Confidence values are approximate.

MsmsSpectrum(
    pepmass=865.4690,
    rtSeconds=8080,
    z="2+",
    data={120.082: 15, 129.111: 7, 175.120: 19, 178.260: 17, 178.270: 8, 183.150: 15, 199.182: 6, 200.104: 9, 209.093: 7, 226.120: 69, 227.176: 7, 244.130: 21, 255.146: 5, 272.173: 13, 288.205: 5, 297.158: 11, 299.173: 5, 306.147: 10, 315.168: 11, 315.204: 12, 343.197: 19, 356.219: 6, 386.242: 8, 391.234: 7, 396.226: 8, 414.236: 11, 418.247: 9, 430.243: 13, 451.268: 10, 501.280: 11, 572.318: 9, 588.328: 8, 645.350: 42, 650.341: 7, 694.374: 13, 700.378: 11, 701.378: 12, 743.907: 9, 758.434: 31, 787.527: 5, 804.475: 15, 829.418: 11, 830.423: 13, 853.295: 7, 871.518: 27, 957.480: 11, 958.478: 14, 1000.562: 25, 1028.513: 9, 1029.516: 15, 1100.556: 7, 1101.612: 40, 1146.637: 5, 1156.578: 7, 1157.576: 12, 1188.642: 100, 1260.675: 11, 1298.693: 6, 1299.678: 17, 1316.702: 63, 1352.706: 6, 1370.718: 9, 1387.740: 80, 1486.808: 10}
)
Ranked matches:
  GSVVAQSTEILGHYLR, high, 99%
PTMs: none
Formula: C76H124N22O24
Monoisotopic mass: 1728.9159 Da
Mass error: +4.4 ppm
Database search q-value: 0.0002
Species: Rhizobium etli
Stretches of unproven order: G1-V3
Peak annotations:
175.12	y1
199.18	internal IL-CO
200.10	internal AQ
226.12	b3-H2O
227.18	internal IL
244.13	b3
288.21	y2
299.17	internal VAQ
315.20	a4
343.20	b4
356.22	internal EIL
386.24	a5
396.23	b5-H2O
414.24	b5
451.27	y3
588.33	y4
645.35	y5
650.34	y11-NH3^2
694.37	y12^2
743.91	y13^2
758.43	y6
871.52	y7
1000.56	y8
1101.61	y9
1188.64	y10
1298.69	y11-H2O
1299.68	y11-NH3
1316.70	y11
1370.72	y12-NH3
1387.74	y12
1486.81	y13

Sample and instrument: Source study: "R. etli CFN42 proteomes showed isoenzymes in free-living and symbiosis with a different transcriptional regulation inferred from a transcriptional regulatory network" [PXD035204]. Origin (species): Rhizobium etli CFN 42. The peptides result from digestion with trypsin. Instrument = LTQ; fragmentation = HCD.